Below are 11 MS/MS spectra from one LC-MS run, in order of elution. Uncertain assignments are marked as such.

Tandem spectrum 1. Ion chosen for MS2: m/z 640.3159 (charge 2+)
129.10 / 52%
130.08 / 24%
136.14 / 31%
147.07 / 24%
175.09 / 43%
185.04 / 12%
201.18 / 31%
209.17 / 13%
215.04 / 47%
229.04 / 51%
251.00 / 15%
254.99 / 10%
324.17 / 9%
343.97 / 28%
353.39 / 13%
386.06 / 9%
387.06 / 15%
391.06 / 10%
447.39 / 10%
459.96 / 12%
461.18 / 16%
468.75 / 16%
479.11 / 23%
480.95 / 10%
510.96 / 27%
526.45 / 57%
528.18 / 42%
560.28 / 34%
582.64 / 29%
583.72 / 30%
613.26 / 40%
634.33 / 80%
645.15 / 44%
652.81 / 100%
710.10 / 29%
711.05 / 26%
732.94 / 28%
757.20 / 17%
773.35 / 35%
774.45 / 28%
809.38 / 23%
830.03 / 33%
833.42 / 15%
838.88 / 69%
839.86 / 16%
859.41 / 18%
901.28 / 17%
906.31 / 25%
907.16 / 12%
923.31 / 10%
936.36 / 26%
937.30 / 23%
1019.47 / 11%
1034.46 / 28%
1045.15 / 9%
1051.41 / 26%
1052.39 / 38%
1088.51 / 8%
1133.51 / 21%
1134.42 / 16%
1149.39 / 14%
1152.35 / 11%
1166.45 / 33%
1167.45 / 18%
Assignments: 147.07 (y1), 645.15 (y5), 773.35 (y6), 387.06 (y6^2), 936.36 (y7), 468.75 (y7^2), 1051.41 (y8), 526.45 (y8^2), 1166.45 (y9), 583.72 (y9^2), 229.04 (b2), 343.97 (b3), 906.31 (b7), 1019.47 (b8), 1133.51 (b9), 129.10 (y1-18), 1149.39 (y9-17), 201.18 (a2), 479.11 (a4), 136.14 (imm Y), 907.16 (b7+i), 1134.42 (b9+i), 1167.45 (y9+i)
Best match: LDDYQDRLNK [fairly high, 95%]
Modifications: none
Elemental formula: C54H86N16O20

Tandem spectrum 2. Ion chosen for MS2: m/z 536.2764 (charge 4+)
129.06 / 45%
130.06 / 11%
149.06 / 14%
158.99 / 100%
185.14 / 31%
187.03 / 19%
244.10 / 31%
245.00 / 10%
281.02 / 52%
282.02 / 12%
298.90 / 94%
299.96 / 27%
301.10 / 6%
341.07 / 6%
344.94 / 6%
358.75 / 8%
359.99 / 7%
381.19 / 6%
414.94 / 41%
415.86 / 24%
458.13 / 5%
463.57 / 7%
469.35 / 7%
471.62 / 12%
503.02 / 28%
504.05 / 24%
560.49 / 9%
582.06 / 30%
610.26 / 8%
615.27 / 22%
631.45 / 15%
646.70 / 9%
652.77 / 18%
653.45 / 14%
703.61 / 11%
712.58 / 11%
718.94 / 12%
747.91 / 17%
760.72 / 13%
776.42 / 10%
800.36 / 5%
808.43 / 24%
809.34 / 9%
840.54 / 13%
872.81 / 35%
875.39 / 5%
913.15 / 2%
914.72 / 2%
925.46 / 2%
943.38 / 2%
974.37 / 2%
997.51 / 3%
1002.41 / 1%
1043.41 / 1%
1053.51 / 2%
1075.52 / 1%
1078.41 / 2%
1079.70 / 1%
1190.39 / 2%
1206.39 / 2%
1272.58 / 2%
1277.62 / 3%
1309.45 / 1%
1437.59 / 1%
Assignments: no ion series assigned
Best match: no confident match

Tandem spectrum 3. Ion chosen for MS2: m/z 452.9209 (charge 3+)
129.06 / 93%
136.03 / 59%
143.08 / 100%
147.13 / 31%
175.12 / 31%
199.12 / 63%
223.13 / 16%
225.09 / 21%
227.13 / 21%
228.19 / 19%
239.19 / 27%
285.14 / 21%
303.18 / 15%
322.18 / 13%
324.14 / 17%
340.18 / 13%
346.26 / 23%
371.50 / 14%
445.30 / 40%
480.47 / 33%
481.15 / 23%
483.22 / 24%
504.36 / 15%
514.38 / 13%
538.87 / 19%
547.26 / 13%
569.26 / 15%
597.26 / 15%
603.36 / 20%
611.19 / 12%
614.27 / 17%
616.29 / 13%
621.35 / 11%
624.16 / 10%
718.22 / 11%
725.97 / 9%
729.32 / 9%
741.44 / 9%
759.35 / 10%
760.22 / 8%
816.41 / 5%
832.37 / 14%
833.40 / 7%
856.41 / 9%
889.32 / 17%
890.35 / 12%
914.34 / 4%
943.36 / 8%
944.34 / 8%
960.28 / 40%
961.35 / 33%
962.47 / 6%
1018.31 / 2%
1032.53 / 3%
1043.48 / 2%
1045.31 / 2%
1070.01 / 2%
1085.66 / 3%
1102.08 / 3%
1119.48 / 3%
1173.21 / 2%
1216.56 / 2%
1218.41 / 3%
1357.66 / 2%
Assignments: 147.13 (y1), 346.26 (y3), 603.36 (y5), 832.37 (y7), 889.32 (y8), 445.30 (y8^2), 480.47 (y9^2), 199.12 (b4^2), 129.06 (y1-18), 621.35 (b7-18), 143.08 (a2), 833.40 (y7+i), 890.35 (y8+i)
Best match: GILIAGNDEQKAK [fairly high, 90%]
Modifications: none
Elemental formula: C58H101N17O20

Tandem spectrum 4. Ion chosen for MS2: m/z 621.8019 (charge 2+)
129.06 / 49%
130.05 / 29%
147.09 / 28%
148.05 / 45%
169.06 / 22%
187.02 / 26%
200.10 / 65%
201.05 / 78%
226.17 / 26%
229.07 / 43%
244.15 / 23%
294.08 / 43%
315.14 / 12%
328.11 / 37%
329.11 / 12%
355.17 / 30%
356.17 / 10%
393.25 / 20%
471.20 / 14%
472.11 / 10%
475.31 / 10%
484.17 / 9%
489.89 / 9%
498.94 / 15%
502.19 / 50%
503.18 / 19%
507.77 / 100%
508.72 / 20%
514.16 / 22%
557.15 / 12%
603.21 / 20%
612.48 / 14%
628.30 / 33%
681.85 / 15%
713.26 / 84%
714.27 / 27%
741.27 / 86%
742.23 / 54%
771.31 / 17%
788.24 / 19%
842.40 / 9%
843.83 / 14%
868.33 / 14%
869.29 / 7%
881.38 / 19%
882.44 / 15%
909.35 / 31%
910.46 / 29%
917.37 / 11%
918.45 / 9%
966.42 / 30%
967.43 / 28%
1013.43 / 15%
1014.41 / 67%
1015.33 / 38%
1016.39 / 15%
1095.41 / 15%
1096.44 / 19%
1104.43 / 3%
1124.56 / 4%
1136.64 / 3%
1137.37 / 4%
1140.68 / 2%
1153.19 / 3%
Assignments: 148.05 (y1), 502.19 (y5), 514.16 (b4), 628.30 (b5), 741.27 (b6), 909.35 (b8), 966.42 (b9), 1095.41 (b10), 484.17 (y5-18), 129.06 (a1), 503.18 (y5+i), 742.23 (b6+i)
Best match: RIEDNLPAGEE [medium, 65%] or something unlisted [very low, 35%]

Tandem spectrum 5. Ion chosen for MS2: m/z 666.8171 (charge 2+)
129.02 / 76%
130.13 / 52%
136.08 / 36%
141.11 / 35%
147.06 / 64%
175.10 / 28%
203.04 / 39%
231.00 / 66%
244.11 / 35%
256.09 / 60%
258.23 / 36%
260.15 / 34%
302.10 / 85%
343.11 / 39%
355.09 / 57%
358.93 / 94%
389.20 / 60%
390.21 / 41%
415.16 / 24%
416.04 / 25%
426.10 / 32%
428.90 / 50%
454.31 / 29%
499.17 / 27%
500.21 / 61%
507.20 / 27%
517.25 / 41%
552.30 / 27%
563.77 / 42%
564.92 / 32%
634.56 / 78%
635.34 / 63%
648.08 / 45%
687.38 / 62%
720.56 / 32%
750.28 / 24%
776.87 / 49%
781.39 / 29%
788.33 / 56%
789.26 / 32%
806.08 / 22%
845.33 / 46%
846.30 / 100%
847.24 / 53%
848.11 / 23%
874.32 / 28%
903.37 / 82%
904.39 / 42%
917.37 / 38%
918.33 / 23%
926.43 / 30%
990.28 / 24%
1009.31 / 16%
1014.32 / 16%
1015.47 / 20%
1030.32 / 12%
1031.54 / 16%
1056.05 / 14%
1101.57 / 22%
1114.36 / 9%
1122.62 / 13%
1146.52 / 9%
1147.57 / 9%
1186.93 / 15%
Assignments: no ion series assigned
Best match: none found

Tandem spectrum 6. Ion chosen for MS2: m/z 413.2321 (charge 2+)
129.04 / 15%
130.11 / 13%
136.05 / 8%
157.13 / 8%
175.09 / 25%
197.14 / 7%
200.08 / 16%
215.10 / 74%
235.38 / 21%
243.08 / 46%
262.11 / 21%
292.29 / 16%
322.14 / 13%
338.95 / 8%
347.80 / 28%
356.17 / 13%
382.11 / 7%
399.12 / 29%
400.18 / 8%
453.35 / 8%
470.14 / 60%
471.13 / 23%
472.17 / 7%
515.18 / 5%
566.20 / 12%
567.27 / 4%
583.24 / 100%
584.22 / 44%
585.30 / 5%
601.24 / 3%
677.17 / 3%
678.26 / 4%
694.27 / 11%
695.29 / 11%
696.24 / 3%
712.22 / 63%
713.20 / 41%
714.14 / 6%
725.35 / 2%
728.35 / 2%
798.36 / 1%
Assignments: 175.09 (y1), 470.14 (y4), 356.17 (b3), 453.35 (b4), 157.13 (y1-18), 566.20 (y5-18), 338.95 (b3-17), 471.13 (y4+i)
Best match: QLNPPTR [low, 40%] or ELLGHTR [very low, 25%] or something unlisted [very low, 35%]
The evidence is split between these peptides.

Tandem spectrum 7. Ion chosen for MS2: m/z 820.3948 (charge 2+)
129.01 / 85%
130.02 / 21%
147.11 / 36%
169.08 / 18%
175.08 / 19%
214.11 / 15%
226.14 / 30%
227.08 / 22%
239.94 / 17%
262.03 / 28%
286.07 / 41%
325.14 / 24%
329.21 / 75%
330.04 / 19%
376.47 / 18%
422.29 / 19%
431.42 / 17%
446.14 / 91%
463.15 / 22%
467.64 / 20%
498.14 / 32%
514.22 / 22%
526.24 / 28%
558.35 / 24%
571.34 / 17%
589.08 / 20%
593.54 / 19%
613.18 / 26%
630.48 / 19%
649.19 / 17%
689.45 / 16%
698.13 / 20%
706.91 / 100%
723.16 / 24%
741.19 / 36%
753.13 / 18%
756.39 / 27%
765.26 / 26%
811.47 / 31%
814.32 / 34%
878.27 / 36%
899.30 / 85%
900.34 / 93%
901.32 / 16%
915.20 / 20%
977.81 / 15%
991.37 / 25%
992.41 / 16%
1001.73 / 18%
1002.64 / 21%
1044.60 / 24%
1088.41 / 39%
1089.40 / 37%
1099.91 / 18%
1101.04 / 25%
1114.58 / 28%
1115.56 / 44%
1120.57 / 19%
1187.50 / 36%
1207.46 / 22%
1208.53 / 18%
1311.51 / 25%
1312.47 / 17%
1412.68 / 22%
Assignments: 175.08 (y1), 329.21 (y3), 589.08 (y5), 899.30 (y8), 514.22 (y9^2), 1114.58 (y10), 526.24 (b5), 613.18 (b6), 741.19 (b7), 1311.51 (b12), 214.11 (y2-18), 571.34 (y5-18), 723.16 (b7-18), 498.14 (a5), 811.47 (precursor-18^2), 1312.47 (b12+i)
Best match: (ac)-SDSGHSQPNVFIPGR [fairly high, 95%]
Modifications: acetylation on the N-terminus
Elemental formula: C70H106N22O24

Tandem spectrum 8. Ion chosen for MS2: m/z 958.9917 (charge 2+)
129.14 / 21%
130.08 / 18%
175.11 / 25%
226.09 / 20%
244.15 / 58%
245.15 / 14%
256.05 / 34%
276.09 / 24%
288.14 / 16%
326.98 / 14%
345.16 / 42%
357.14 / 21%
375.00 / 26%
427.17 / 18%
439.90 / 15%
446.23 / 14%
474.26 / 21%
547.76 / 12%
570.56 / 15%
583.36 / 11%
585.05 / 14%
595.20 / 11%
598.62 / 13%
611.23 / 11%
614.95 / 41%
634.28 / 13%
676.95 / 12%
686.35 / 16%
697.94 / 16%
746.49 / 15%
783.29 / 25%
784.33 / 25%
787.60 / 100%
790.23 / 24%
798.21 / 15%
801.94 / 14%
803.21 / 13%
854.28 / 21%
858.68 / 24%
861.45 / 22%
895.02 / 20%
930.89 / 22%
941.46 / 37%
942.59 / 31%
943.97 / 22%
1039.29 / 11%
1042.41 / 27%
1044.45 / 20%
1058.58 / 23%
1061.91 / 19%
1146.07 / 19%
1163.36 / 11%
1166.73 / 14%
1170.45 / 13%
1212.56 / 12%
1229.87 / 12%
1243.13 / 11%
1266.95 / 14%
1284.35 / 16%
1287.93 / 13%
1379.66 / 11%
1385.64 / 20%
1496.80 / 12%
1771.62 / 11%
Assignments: no ion series assigned
Best match: unassigned

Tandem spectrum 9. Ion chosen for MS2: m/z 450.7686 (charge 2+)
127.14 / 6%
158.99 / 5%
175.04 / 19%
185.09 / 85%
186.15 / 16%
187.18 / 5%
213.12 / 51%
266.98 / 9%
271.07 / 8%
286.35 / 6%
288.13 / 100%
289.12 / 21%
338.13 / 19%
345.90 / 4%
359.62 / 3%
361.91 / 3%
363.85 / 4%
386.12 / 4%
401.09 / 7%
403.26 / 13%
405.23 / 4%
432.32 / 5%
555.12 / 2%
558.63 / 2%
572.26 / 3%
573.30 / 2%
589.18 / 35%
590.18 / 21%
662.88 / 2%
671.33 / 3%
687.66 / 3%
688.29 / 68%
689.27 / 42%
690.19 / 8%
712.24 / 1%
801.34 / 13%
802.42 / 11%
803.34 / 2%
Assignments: 175.04 (y1), 288.13 (y2), 403.26 (y3), 589.18 (y4), 688.29 (y5), 801.34 (y6), 401.09 (y6^2), 213.12 (b2), 271.07 (y2-17), 386.12 (y3-17), 572.26 (y4-17), 671.33 (y5-17), 185.09 (a2), 158.99 (imm W)
Best match: VLVWDLR [fairly high, 95%]
Modifications: none
Elemental formula: C43H69N11O10

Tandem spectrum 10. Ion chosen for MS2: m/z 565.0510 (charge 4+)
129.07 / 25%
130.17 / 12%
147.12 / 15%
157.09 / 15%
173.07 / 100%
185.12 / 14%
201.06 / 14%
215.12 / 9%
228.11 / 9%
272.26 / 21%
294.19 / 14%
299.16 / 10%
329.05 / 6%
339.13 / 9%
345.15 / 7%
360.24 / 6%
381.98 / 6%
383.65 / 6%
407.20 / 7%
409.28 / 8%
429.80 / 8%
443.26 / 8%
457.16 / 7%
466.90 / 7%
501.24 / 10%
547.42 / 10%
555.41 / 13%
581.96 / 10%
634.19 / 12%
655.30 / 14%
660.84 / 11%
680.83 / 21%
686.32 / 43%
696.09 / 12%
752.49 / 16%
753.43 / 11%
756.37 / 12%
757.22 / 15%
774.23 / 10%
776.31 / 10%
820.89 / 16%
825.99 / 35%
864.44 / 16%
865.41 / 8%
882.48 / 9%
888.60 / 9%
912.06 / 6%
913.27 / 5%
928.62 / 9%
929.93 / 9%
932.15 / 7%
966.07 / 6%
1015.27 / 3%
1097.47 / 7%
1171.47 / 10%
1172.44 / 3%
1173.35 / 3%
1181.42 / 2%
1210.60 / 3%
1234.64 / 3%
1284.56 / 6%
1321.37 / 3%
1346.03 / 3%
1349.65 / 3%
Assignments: 147.12 (y1), 294.19 (y2), 407.20 (y3), 381.98 (y6^2), 581.96 (y9^2), 696.09 (y11^2), 752.49 (y12^2), 820.89 (y13^2), 864.44 (y14^2), 928.62 (y15^2), 686.32 (y17^3), 201.06 (b2), 129.07 (y1-18), 1234.64 (b11-17), 1349.65 (b12-17), 173.07 (a2)
Best match: SISNQSHLVERDELLEIFK [high, 99%]
Modifications: none
Elemental formula: C99H161N27O33

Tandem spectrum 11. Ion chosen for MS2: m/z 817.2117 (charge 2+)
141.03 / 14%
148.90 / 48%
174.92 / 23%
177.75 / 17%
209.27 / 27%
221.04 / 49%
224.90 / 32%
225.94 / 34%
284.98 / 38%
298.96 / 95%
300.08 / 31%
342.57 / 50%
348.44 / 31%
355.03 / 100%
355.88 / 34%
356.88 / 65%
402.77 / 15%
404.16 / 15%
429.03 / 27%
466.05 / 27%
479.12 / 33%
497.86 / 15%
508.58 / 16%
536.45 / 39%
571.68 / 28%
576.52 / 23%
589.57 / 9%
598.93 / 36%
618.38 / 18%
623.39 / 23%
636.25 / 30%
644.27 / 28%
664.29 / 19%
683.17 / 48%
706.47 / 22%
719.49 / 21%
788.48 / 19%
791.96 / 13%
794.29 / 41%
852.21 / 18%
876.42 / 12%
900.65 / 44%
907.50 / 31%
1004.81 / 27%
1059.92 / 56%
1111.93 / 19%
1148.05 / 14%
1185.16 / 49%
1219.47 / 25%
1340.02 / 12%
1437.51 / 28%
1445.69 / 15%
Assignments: no ion series assigned
Best match: none found

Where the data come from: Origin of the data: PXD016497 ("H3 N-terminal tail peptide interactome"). Sample species: Xenopus laevis. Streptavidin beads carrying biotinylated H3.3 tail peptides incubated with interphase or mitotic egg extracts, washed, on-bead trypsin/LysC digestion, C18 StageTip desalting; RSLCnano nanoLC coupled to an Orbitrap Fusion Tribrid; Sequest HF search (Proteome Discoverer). Sample conditions: material: egg extract; extract: biotinylated H3.3 N-terminal tail peptide pull-down, streptavidin beads. enzyme=trypsin. Peptide fragmentation: HCD. Fragment m/z values are accurate only to about 0.5.